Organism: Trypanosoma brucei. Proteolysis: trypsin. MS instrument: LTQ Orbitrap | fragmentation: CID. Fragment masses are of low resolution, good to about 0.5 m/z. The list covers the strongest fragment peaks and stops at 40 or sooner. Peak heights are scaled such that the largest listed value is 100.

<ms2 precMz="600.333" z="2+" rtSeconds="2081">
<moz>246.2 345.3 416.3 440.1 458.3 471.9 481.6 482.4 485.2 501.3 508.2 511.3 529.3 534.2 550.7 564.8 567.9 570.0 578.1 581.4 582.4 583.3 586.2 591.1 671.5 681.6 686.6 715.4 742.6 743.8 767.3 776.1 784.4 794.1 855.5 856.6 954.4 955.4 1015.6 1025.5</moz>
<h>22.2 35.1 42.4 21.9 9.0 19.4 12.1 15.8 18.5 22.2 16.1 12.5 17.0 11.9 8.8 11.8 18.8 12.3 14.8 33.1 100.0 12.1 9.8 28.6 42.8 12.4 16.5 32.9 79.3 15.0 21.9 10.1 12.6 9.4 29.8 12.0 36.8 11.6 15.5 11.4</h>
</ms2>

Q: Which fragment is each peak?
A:
416.3 y4
954.4 b9
345.3 y3
581.4 b6-NH3
715.4 y6
855.5 b8
246.2 y2
767.3 b7-NH3
485.2 b5
508.2 y9²⁺
1015.6 y9
784.4 b7
856.6 b8 isotope
564.8 y10²⁺
955.4 b9 isotope
1025.5 b10

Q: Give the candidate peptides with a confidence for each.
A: ALNDALWAVAR
Estimated probability: 0.95

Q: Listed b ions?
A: b5, b7, b8, b9 and b10.

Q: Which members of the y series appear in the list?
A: y2, y3, y4, y6, y9 and y10.